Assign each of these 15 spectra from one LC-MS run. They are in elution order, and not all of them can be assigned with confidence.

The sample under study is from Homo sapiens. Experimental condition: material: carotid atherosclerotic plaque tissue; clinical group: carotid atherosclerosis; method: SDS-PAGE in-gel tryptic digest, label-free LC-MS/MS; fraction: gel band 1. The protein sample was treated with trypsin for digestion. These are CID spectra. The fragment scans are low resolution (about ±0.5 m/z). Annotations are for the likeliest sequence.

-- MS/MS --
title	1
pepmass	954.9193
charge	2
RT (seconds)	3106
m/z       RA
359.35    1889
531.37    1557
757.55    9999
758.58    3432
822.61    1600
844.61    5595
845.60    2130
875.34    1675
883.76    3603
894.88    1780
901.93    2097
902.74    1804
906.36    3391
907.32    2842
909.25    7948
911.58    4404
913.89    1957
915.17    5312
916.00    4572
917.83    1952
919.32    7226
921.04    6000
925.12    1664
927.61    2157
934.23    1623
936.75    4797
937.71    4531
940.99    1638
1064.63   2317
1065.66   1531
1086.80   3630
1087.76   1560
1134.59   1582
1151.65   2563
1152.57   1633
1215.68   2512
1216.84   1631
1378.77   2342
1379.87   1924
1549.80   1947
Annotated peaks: [(359.35, "y_3"), (531.37, "y_5"), (757.55, "y_7"), (844.61, "y_8"), (1086.80, "y_10"), (1215.68, "y_11"), (1378.77, "y_12"), (883.76, "y_16^2"), (919.32, "y_17^2"), (822.61, "b_8"), (1064.63, "b_10"), (1151.65, "b_11"), (1549.80, "b_15"), (1134.59, "b_11-NH3"), (758.58, "y_7+i"), (845.60, "y_8+i"), (1065.66, "b_10+i"), (1087.76, "y_10+i"), (1152.57, "b_11+i"), (1216.84, "y_11+i"), (1379.87, "y_12+i")]
Putative peptide: AASDGQYENQSPEATSPR selected as M+1
Certainty: low, 55%
Competing matches: AASDGQYEN[Deamidated]QSPEATSPR, very low, 20%; AASDGQ[Deamidated]YENQSPEATSPR, very low, 5%; AASDGQYENQ[Deamidated]SPEATSPR, very low, 5%
Protein match: Tensin-1 (TNS1, Q9HBL0); Protein positions: 1022-1039; Species: Homo sapiens

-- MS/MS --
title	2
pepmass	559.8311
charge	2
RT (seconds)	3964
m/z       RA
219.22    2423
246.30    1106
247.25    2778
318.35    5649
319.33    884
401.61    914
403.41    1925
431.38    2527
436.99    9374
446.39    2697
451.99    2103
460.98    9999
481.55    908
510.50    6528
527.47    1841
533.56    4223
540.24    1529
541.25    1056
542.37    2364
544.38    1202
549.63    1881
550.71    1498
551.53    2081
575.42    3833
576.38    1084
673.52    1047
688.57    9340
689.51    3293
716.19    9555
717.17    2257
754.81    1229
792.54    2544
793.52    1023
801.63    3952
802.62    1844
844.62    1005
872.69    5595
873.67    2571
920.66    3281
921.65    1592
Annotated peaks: [(446.39, "y_3"), (575.42, "y_4"), (688.57, "y_5"), (801.63, "y_6"), (401.61, "y_6^2"), (872.69, "y_7"), (436.99, "y_7^2"), (510.50, "y_8^2"), (247.25, "b_2"), (318.35, "b_3"), (431.38, "b_4"), (544.38, "b_5"), (673.52, "b_6"), (219.22, "a_2"), (403.41, "a_4"), (576.38, "y_4+i"), (689.51, "y_5+i"), (802.62, "y_6+i"), (873.67, "y_7+i")]
Putative peptide: VFAILENK[Carbamidomethyl]K
Certainty: low, 45%
Competing matches: VFAILE[Carbamidomethyl]NKK, very low, 20%
The peaks do not settle the modification site.

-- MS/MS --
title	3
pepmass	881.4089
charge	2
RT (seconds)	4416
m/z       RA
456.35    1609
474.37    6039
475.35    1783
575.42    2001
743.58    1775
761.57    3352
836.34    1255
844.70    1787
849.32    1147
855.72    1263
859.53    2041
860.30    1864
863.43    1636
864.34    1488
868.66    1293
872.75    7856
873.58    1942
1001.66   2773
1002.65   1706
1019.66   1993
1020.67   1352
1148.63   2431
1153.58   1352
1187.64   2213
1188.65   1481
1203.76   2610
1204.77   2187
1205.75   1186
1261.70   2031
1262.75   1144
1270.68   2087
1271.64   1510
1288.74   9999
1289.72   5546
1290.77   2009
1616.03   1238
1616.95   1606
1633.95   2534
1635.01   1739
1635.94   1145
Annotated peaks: [(474.37, "y_4"), (575.42, "y_5"), (761.57, "y_6"), (1019.66, "y_8"), (1148.63, "y_9"), (1261.70, "y_10"), (1633.95, "y_13"), (743.58, "b_6"), (1001.66, "b_8"), (1187.64, "b_9"), (1288.74, "b_10"), (1616.03, "b_13"), (456.35, "y_4-H2O"), (1616.95, "y_13-NH3"), (1270.68, "b_10-H2O"), (872.75, "precursor-H2O^2"), (475.35, "y_4+i"), (1002.65, "b_8+i"), (1020.67, "y_8+i"), (1188.65, "b_9+i"), (1262.75, "y_10+i"), (1271.64, "b_10-H2O+i"), (1289.72, "b_10+i"), (1635.01, "y_13+i")]
Putative peptide: KGEE[Carbamidomethyl]LEEEWTPTEK
Certainty: very low, 35%
Competing matches: KGE[Carbamidomethyl]ELEEEWTPTEK, very low, 35%
The peaks do not settle the modification site.

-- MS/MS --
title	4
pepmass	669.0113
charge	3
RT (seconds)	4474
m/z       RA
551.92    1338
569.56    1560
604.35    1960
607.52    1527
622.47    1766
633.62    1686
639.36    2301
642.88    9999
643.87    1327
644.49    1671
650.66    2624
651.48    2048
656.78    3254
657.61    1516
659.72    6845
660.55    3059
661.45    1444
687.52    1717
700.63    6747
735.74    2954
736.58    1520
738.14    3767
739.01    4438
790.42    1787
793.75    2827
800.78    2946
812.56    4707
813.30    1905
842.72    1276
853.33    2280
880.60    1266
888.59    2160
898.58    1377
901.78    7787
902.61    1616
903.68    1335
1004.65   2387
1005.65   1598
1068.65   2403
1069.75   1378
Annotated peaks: [(790.42, "y_6"), (1004.65, "y_8"), (659.72, "y_11^2"), (687.52, "b_6"), (888.59, "b_8"), (551.92, "b_10^2"), (901.78, "b_15^2"), (1005.65, "y_8+i")]
Putative peptide: RVSQTDNSITLEWRN[Deamidated]GK
Certainty: medium, 80%
Competing matches: none close

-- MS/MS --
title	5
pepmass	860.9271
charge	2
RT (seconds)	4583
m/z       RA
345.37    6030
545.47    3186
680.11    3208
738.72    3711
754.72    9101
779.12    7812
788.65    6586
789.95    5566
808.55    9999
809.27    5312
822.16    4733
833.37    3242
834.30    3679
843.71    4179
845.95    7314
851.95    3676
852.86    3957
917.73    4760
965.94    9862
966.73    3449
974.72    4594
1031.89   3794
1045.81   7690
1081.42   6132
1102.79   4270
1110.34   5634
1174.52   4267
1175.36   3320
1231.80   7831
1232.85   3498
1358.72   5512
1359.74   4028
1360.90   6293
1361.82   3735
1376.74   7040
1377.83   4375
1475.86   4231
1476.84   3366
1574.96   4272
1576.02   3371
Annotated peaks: [(345.37, "y_3"), (545.47, "y_5"), (788.65, "y_7"), (917.73, "y_8"), (1045.81, "y_9"), (1174.52, "y_10"), (1360.90, "y_11"), (754.72, "y_12^2"), (1376.74, "b_12"), (1475.86, "b_13"), (1574.96, "b_14"), (1358.72, "b_12-H2O"), (851.95, "precursor-H2O^2"), (1175.36, "y_10+i"), (1359.74, "b_12-H2O+i"), (1361.82, "y_11+i"), (1377.83, "b_12+i"), (1476.84, "b_13+i"), (1576.02, "b_14+i")]
Putative peptide: AAAFE[Carbamidomethyl]EQENETVVVK
Certainty: very low, 25%
Competing matches: AAAFEEQE[Carbamidomethyl]NETVVVK, very low, 20%; AAAFEE[Carbamidomethyl]QENETVVVK, very low, 15%; AAAFEEQENE[Carbamidomethyl]TVVVK, very low, 10%
The peaks do not settle the modification site.

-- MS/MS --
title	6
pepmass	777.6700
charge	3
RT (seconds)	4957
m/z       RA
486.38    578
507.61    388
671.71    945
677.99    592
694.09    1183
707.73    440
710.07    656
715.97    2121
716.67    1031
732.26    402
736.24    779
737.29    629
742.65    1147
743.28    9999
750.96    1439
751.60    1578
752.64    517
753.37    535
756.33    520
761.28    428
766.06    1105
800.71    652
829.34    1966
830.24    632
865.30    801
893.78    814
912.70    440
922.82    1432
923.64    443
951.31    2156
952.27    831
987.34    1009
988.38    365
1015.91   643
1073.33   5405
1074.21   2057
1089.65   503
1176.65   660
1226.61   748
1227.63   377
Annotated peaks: [(750.96, "y_13^2"), (800.71, "y_14^2"), (865.30, "y_15^2"), (922.82, "y_16^2"), (987.34, "y_17^2"), (1073.33, "y_18^2"), (715.97, "y_18^3"), (732.26, "b_6")]
Putative peptide: GED[Carbamidomethyl]EDEVSEAQETPDHAIFR
Certainty: very low, 5%
Competing matches: GEDED[Carbamidomethyl]EVSEAQETPDHAIFR, very low, 5%; GEDEDE[Carbamidomethyl]VSEAQETPDHAIFR, very low, 5%; GEDE[Carbamidomethyl]DEVSEAQETPDHAIFR, very low, 5%
The peaks do not settle the modification site.

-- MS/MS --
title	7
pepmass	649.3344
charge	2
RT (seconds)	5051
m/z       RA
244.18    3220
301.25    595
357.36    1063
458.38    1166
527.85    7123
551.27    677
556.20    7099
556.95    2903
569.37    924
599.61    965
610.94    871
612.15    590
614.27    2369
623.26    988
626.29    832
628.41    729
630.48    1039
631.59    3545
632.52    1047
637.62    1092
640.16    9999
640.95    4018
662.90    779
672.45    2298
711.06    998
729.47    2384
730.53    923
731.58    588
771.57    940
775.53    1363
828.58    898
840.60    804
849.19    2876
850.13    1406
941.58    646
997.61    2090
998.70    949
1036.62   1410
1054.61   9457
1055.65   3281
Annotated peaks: [(357.36, "y_3"), (458.38, "y_4"), (729.47, "y_6"), (828.58, "y_7"), (1054.61, "y_9"), (527.85, "y_9^2"), (556.20, "y_10^2"), (569.37, "b_6"), (941.58, "b_9"), (551.27, "b_6-H2O"), (244.18, "y_2 or b_3"), (1036.62, "y_9-H2O or b_10-H2O"), (640.16, "precursor-H2O^2"), (730.53, "y_6+i"), (1055.65, "y_9+i")]
Putative peptide: GEGPEVD[Carbamidomethyl]VTLPK
Certainty: low, 40%
Competing matches: GE[Carbamidomethyl]GPEVDVTLPK, very low, 15%; GEGPE[Carbamidomethyl]VDVTLPK, very low, 5%
The peaks do not settle the modification site.

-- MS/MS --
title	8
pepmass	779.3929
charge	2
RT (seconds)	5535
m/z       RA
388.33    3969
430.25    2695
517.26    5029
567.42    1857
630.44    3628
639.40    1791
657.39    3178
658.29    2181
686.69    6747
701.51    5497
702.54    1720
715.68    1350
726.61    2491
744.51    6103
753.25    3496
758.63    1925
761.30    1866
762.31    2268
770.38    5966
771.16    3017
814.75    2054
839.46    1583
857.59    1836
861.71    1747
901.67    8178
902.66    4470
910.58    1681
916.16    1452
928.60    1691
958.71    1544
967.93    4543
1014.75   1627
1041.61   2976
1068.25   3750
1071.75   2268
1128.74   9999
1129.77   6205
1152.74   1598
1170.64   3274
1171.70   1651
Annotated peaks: [(388.33, "y_4"), (517.26, "y_5"), (630.44, "y_6"), (701.51, "y_7"), (901.67, "y_9"), (1014.75, "y_10"), (1071.75, "y_11"), (1128.74, "y_12"), (686.69, "y_14^2"), (430.25, "b_4"), (657.39, "b_7"), (744.51, "b_8"), (857.59, "b_9"), (928.60, "b_10"), (1041.61, "b_11"), (1170.64, "b_12"), (639.40, "b_7-H2O"), (839.46, "b_9-H2O"), (910.58, "b_10-H2O"), (1152.74, "b_12-H2O"), (770.38, "precursor-H2O^2"), (702.54, "y_7+i"), (902.66, "y_9+i"), (1129.77, "y_12+i"), (1171.70, "b_12+i")]
Putative peptide: DAGE[Carbamidomethyl]GGLSLAIEGPSK
Certainty: low, 50%
Competing matches: D[Carbamidomethyl]AGEGGLSLAIEGPSK, very low, 20%
The peaks do not settle the modification site.

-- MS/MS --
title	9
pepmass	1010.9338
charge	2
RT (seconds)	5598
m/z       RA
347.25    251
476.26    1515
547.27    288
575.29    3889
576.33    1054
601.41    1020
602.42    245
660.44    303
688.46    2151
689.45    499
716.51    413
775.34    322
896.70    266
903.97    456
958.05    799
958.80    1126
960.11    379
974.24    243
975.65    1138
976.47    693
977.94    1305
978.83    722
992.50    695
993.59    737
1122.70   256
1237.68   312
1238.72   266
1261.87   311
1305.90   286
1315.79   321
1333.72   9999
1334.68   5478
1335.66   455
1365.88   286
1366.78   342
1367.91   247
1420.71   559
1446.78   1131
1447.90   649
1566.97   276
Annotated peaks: [(601.41, "y_5"), (716.51, "y_6"), (992.50, "y_8"), (1333.72, "y_11"), (1446.78, "y_12"), (347.25, "b_2"), (476.26, "b_3"), (575.29, "b_4"), (688.46, "b_5"), (1420.71, "b_11"), (975.65, "y_8-NH3"), (1315.79, "y_11-H2O"), (547.27, "a_4"), (660.44, "a_5"), (576.33, "b_4+i"), (602.42, "y_5+i"), (689.45, "b_5+i"), (976.47, "y_8-NH3+i"), (1334.68, "y_11+i"), (1447.90, "y_12+i")]
Putative peptide: [Carbamidomethyl]-C[Carbamidomethyl]EEVIPDEEFDPQNSR
Certainty: very low, 35%
Competing matches: none close

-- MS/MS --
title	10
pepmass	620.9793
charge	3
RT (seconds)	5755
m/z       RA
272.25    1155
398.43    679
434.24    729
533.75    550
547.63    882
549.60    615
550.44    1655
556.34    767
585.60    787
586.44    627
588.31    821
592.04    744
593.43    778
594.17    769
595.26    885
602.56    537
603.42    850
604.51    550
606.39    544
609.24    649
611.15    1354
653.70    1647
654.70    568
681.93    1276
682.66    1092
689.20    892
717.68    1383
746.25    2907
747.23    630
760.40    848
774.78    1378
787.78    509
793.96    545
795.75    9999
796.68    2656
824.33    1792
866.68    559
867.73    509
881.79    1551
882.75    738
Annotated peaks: [(795.75, "y_6"), (398.43, "y_6^2"), (547.63, "y_9^2"), (681.93, "y_11^2"), (717.68, "y_12^2"), (774.78, "y_13^2"), (824.33, "y_14^2"), (881.79, "y_15^2"), (588.31, "y_15^3"), (533.75, "b_10^2"), (796.68, "y_6+i")]
Putative peptide: VDVNAPD[Carbamidomethyl]VQAPDWHLK
Certainty: low, 55%
Competing matches: VD[Carbamidomethyl]VNAPDVQAPDWHLK, very low, 10%
The peaks do not settle the modification site.

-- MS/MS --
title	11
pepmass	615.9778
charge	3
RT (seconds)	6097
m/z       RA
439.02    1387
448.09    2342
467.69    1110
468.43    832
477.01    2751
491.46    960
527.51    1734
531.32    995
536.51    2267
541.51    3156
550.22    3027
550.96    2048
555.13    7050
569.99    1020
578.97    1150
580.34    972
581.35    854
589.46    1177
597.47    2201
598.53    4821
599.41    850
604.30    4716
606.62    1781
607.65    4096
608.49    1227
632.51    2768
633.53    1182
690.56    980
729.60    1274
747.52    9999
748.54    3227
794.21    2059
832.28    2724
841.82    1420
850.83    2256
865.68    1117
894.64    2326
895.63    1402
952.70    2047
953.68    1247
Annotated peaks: [(589.46, "y_5"), (865.68, "y_7"), (952.70, "y_8"), (477.01, "y_8^2"), (550.22, "y_9^2"), (747.52, "b_5"), (894.64, "b_6"), (448.09, "b_6^2"), (491.46, "b_7^2"), (794.21, "b_12^2"), (850.83, "b_13^2"), (748.54, "b_5+i"), (895.63, "b_6+i"), (953.68, "y_8+i")]
Putative peptide: [Carbamidomethyl]-ERKEM[Oxidation]FSYLSNQIK
Certainty: very low, 20%
Competing matches: E[Carbamidomethyl]RKEM[Oxidation]FSYLSNQIK, very low, 10%; ERKE[Carbamidomethyl]M[Oxidation]FSYLSNQIK, very low, 10%
The peaks do not settle the modification site.

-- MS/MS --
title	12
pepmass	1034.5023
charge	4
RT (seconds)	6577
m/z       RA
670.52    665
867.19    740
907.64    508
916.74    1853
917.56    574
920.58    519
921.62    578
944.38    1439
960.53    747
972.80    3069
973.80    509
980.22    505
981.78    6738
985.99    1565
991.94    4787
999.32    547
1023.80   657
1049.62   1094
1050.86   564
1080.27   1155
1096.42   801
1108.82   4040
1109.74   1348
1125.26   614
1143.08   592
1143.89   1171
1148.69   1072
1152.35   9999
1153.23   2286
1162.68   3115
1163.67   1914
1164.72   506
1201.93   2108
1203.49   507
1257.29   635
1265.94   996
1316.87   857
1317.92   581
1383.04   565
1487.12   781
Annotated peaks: [(1148.69, "y_10"), (1316.87, "y_12"), (944.38, "y_17^2"), (1108.82, "y_21^2"), (1152.35, "y_22^2"), (1201.93, "y_23^2"), (991.94, "y_28^3"), (920.58, "b_8"), (1049.62, "b_9"), (1162.68, "b_10"), (867.19, "b_15^2"), (916.74, "b_16^2"), (1096.42, "b_20^2"), (1125.26, "b_21^2"), (1257.29, "y_24-H2O^2"), (972.80, "y_18^2 or b_27^3"), (1163.67, "b_10+i"), (1317.92, "y_12+i")]
Putative peptide: LSAEYEKVELPSEEQVSGSQ[Deamidated]GPSEEKPAPLATEVFDEK
Certainty: very low, 30%
Competing matches: LSAEYEKVELPSEEQ[Deamidated]VSGSQGPSEEKPAPLATEVFDEK, very low, 20%; LSAEYEKVELPSEEQVSGSQGPSEEKPAPLATEVFDEK selected as M+1, very low, 15%

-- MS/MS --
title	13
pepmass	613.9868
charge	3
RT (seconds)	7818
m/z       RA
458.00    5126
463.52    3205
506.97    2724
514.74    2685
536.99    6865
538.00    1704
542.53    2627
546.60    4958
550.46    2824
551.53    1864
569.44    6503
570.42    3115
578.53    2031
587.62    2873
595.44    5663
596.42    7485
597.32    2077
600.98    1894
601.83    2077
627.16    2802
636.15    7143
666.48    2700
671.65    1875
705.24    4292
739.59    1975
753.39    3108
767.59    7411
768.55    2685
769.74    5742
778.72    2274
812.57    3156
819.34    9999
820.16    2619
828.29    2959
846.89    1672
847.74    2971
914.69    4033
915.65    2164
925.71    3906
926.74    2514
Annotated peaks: [(666.48, "y_5"), (767.59, "y_6"), (914.69, "y_7"), (458.00, "y_7^2"), (514.74, "y_8^2"), (636.15, "y_10^2"), (778.72, "y_13^2"), (828.29, "y_14^2"), (569.44, "b_6"), (812.57, "b_8"), (925.71, "b_9"), (463.52, "b_9^2"), (536.99, "b_10^2"), (587.62, "b_11^2"), (627.16, "y_10-H2O^2"), (578.53, "y_9^2 or b_11-H2O^2"), (570.42, "b_6+i"), (768.55, "y_6+i"), (915.65, "y_7+i"), (926.74, "b_9+i")]
Putative peptide: ALVEGVDQLFTDYQIK selected as M+1
Certainty: medium, 70%
Competing matches: ALVEGVDQ[Deamidated]LFTDYQIK, very low, 10%
A deamidated peptide is hard to tell from a heavier isotope of the unmodified one.

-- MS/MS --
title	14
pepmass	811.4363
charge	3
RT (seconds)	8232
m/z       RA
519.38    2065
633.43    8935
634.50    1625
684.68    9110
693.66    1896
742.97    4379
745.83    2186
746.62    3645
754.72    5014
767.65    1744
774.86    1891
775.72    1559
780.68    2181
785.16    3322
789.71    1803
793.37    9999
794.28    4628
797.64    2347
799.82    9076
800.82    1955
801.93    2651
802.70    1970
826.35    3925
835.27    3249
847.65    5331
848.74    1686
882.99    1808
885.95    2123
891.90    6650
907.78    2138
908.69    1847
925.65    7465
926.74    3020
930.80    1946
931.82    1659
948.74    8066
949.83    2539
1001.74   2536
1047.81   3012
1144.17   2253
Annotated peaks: [(519.38, "y_4"), (633.43, "y_5"), (746.62, "y_6"), (847.65, "y_7"), (948.74, "y_8"), (1047.81, "y_9"), (754.72, "y_13^2"), (797.64, "b_7"), (925.65, "b_8"), (693.66, "b_12^2"), (742.97, "b_13^2"), (793.37, "b_14^2"), (780.68, "b_7-NH3"), (907.78, "b_8-H2O"), (835.27, "b_15-H2O^2"), (891.90, "b_16-H2O^2"), (684.68, "b_6 or b_12-H2O^2"), (634.50, "y_5+i"), (848.74, "y_7+i"), (926.74, "b_8+i"), (949.83, "y_8+i")]
Putative peptide: QTVNLQLQPYSLVTTLNSD[Carbamidomethyl]LK
Certainty: very low, 35%
Competing matches: none close

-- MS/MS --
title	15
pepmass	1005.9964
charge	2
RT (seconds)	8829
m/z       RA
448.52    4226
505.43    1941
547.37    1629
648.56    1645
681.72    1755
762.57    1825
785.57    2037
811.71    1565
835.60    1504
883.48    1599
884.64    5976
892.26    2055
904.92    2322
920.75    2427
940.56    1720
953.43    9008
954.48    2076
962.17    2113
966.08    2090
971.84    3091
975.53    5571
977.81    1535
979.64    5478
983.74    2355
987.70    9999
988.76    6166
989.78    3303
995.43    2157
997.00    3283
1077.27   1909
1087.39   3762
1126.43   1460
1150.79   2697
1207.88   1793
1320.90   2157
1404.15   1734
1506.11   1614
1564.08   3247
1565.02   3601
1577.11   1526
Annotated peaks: no assignments
Putative peptide: unassigned